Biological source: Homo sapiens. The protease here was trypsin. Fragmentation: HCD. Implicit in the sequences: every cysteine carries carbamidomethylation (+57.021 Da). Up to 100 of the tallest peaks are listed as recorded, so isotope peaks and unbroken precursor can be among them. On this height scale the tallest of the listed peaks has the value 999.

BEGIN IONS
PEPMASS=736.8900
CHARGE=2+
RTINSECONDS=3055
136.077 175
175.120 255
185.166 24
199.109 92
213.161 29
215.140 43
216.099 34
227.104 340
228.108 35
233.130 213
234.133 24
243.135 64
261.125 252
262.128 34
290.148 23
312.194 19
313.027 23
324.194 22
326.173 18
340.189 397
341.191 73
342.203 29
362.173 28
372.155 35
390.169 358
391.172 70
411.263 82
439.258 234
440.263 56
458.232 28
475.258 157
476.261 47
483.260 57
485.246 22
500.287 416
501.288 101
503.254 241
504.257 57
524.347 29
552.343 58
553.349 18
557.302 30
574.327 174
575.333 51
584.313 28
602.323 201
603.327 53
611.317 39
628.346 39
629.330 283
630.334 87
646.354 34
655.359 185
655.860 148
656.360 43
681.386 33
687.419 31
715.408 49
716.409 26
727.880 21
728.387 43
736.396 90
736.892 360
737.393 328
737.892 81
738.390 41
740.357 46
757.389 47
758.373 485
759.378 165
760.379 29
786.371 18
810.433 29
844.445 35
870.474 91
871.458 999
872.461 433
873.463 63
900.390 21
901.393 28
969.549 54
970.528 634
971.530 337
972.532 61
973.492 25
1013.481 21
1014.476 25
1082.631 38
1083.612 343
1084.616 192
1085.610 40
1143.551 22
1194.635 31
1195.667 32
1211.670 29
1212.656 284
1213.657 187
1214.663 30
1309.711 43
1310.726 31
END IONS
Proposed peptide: YPELVLEQ[+0.9840]PLDR
Estimated confidence: 99%
Mods: deamidation on Q8
Precursor error: +6.5 ppm
Matched intensity: 92%
Protein: Protocadherin gamma-A5 (PCDHGA5, Q9Y5G8)
Taxon: Homo sapiens
Observed mass: 1471.765 Da
Residues the ladder does not order: P9-L10
Fragment matches:
mz,ion
175.12,y1
290.15,y2
500.29,y4
629.33,y5
758.37,y6
871.46,y7
970.53,y8
1083.61,y9
1212.66,y10
1309.71,y11
655.36,y11(2+)
261.13,b2
390.17,b3
503.25,b4
602.32,b5
715.41,b6
844.45,b7
973.49,b8
483.26,y4-NH3
611.32,y5-H2O
740.36,y6-H2O
1194.64,y10-H2O
646.35,y11-H2O(2+)
372.16,b3-H2O
485.25,b4-H2O
584.31,b5-H2O
233.13,a2
362.17,a3
475.26,a4
574.33,a5
727.88,prec-H2O(2+)
736.89,prec(2+)
185.17,LV-CO internal
199.11,PE-CO internal
213.16,LV internal
215.14,EL-CO internal
227.10,PE internal
243.14,EL internal
324.19,ELV-H2O internal
326.17,PLD internal
340.19,PEL internal
342.20,ELV internal
439.26,PELV internal
552.34,PELVL internal
681.39,PELVLE internal
136.08,imm(Y)
228.11,PE internal+i
234.13,a2+i
262.13,b2+i
341.19,PEL internal+i
391.17,b3+i
440.26,PELV internal+i
476.26,a4+i
501.29,y4+i
504.26,b4+i
553.35,PELVL internal+i
575.33,a5+i
603.33,b5+i
630.33,y5+i
655.86,y11(2+)+i
656.36,y11(2+)+2i
716.41,b6+i
737.39,prec(2+)+i
737.89,prec(2+)+2i
738.39,prec(2+)+3i
759.38,y6+i
760.38,y6+2i
872.46,y7+i
873.46,y7+2i
971.53,y8+i
972.53,y8+2i
1084.62,y9+i
1085.61,y9+2i
1213.66,y10+i
1214.66,y10+2i